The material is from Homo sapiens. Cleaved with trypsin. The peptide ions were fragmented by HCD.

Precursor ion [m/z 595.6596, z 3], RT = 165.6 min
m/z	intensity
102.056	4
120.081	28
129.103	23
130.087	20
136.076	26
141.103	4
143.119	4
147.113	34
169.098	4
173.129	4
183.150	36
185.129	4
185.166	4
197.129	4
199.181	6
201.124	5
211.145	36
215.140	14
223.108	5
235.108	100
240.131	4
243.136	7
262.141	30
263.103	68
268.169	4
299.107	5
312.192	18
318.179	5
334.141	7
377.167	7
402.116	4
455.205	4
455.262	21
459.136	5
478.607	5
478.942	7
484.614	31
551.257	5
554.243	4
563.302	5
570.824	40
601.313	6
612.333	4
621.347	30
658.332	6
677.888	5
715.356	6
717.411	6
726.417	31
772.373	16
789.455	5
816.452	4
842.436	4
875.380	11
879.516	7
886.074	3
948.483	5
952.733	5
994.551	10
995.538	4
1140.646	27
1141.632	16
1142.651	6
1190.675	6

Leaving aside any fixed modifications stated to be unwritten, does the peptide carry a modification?
Yes, deamidation on N14.

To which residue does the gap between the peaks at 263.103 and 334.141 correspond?
Taking the difference yields 71.038, in agreement with alanine (A), residue mass 71.037.

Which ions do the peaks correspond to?
120.081: imm. F, 129.103: y1-H2O, 130.087: y1-NH3, 141.103: internal AP-CO, 147.113: y1, 169.098: internal AP, 183.150: internal PL-CO, 185.129: internal AL, 197.129: internal LT-H2O, 211.145: internal PL, 215.140: internal LT, 235.108: a2, 262.141: y2, 263.103: b2, 312.192: internal PLT, 334.141: b3, 377.167: y3, 484.614: y13+++, 570.824: y10++, 621.347: y11++, 677.888: y12++, 717.411: y13-H2O++, 726.417: y13++, 816.452: y7, 1140.646: y10

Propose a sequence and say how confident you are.
DFAPLTPNIVRALN[+0.9840]DK, confident